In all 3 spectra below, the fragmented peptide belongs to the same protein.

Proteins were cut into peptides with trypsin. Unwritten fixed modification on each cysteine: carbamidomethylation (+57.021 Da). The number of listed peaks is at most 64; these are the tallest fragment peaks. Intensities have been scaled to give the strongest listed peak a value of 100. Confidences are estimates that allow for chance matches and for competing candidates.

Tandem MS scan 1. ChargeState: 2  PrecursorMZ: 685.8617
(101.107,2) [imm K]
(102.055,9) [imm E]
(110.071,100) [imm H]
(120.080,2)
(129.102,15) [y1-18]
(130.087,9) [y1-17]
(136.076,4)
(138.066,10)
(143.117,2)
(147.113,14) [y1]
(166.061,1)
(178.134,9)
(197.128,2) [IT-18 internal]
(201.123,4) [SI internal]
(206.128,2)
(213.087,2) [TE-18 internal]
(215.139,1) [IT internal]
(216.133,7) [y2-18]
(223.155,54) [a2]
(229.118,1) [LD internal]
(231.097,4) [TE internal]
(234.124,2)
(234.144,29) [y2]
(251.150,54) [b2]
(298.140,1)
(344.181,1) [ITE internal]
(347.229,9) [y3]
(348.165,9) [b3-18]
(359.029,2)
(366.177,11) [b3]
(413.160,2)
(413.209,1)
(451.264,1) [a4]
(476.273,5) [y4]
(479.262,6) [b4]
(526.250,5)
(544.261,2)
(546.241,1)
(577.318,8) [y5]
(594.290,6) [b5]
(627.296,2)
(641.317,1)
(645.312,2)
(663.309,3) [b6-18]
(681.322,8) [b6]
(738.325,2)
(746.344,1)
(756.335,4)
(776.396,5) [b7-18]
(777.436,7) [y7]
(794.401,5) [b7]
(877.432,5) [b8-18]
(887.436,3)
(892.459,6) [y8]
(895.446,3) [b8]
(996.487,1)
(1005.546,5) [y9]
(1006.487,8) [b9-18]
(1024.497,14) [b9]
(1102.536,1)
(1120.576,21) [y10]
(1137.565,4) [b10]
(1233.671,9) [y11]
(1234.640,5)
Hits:
  HLDIDSITEISK (very high)

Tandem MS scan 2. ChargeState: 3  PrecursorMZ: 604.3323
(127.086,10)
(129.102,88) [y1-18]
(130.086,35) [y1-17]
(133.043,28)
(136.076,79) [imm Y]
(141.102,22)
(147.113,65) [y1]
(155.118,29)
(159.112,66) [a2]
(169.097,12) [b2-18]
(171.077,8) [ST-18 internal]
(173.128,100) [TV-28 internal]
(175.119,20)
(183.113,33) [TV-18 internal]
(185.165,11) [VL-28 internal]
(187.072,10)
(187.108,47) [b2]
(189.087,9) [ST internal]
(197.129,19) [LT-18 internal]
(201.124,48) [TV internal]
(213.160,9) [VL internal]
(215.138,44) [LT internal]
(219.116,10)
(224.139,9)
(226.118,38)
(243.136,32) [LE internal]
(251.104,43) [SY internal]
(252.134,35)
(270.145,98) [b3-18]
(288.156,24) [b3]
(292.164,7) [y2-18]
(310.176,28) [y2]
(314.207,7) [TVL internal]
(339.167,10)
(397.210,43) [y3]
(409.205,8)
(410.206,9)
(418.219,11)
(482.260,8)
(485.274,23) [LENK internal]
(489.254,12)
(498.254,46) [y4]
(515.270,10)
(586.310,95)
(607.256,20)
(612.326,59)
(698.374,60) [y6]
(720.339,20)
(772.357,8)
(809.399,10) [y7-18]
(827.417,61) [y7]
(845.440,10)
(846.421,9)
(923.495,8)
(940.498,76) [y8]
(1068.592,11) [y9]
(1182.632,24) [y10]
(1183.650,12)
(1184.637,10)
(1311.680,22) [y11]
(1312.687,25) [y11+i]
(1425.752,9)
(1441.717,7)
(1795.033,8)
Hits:
  VSTVLENKLESLTSYK (very high)

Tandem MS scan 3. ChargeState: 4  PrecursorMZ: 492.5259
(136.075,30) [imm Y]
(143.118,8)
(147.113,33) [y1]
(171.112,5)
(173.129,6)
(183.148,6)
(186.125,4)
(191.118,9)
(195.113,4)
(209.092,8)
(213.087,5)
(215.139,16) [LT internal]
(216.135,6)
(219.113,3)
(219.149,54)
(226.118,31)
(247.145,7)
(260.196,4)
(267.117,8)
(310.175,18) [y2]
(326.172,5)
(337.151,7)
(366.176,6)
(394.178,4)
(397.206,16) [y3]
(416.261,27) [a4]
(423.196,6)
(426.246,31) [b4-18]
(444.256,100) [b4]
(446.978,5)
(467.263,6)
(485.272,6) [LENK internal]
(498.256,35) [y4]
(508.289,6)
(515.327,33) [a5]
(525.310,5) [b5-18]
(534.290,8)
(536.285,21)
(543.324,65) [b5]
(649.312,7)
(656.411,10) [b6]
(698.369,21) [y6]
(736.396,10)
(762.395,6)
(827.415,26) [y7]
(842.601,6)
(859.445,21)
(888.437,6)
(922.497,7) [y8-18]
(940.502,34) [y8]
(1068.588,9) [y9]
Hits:
  RVSTVLENKLESLTSYK (very high)
Further peaks fit a co-eluting peptide: FVGIDHLISKPLDSVSNK [z=4] - b2 247.145, y5 534.290, y6 649.312, y7 762.395, y8 859.445

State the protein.
Flagellar motor switch protein FliG (fliG, O25119, Helicobacter pylori).

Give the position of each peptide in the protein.
HLDIDSITEISK (40-51), RVSTVLENKLESLTSYK (186-202), VSTVLENKLESLTSYK (187-202).

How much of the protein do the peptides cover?
Coverage = 29/343 residues = 8%.